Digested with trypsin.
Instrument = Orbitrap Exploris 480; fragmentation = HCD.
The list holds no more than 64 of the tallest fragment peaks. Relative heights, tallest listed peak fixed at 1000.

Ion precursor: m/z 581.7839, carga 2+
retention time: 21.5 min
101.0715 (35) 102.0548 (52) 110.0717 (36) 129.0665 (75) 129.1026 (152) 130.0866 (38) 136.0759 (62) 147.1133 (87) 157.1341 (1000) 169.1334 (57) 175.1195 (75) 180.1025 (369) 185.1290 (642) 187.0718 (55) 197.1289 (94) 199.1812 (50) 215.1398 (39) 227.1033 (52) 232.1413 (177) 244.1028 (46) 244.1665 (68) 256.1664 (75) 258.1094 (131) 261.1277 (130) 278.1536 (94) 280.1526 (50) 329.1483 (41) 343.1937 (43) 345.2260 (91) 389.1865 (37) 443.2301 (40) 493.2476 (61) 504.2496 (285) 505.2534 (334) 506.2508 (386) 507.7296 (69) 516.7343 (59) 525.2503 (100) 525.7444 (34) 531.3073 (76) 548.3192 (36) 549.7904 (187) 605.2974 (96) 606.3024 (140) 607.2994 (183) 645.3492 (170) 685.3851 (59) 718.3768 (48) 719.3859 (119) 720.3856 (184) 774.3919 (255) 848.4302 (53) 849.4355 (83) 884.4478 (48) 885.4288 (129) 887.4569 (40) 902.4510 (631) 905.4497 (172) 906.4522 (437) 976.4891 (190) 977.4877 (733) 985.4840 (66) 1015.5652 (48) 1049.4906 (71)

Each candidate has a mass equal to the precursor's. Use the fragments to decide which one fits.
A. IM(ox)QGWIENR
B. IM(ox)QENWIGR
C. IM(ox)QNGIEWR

B
Matching b and y ions: 7 for A, 11 for B and 7 for C.

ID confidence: 90%
Matched peaks:
101.0715	imm(Q)
102.0548	imm(E)
175.1195	y1
197.1289	b2-64
232.1413	y2
261.1277	b2
345.2260	y3
389.1865	b3
493.2476	y8-64(2+)
516.7343	y8-17(2+)
525.2503	y8(2+)
531.3073	y4
549.7904	precursor-64(2+)
645.3492	y5
774.3919	y6
884.4478	y7-18
885.4288	y7-17
902.4510	y7
985.4840	y8-64
1049.4906	y8